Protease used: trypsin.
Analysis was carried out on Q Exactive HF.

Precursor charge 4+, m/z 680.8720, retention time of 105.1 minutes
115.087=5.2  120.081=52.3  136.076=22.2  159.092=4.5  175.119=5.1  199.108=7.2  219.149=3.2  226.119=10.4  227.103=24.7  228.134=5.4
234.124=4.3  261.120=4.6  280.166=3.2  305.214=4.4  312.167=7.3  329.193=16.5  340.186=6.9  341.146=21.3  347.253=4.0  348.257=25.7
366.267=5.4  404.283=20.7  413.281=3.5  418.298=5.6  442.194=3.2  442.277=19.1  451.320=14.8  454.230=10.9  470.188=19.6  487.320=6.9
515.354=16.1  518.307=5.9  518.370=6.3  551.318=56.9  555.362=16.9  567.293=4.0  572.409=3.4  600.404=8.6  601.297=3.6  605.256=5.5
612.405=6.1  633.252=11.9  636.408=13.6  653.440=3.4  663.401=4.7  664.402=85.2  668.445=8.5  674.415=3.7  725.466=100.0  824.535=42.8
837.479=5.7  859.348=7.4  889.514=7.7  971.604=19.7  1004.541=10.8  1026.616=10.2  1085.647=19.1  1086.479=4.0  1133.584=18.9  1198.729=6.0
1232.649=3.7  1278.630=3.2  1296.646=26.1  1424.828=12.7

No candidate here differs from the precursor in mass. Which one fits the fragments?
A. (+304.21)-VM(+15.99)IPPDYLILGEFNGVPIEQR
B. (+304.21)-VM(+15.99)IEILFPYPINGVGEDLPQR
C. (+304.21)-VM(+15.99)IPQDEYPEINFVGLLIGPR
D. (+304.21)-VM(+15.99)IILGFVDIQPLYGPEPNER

Candidate C, (+304.21)-VM(+15.99)IPQDEYPEINFVGLLIGPR. b and y ions with a match: 4 for A, 4 for B, 18 for C and 4 for D.

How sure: 0.99
Assignments: imm F at 120.081 | imm Y at 136.076 | y(1) at 175.119 | int PE-CO at 199.108 | int PQ at 226.119 | int PE at 227.103 | int IN at 228.134 | whole tag at 305.214 | y(3)-NH3 at 312.167 | y(3) at 329.193 | int PEI at 340.186 | int PQD at 341.146 | b(1) at 404.283 | y(4) at 442.277 | int IPQD at 454.230 | int PQDE at 470.188 | b(2)-CH4SO at 487.320 | b(2) at 551.318 | y(5) at 555.362 | b(3)-CH4SO at 600.404 | int PEINF at 601.297 | int PQDEY at 633.252 | a(3) at 636.408 | b(3) at 664.402 | y(6) at 668.445 | y(7) at 725.466 | y(8) at 824.535 | b(5) at 889.514 | y(9) at 971.604 | b(6) at 1004.541 | y(10) at 1085.647 | b(7) at 1133.584 | y(11) at 1198.729 | b(8)-CH4SO at 1232.649 | b(8)-H2O at 1278.630 | b(8) at 1296.646 | y(13) at 1424.828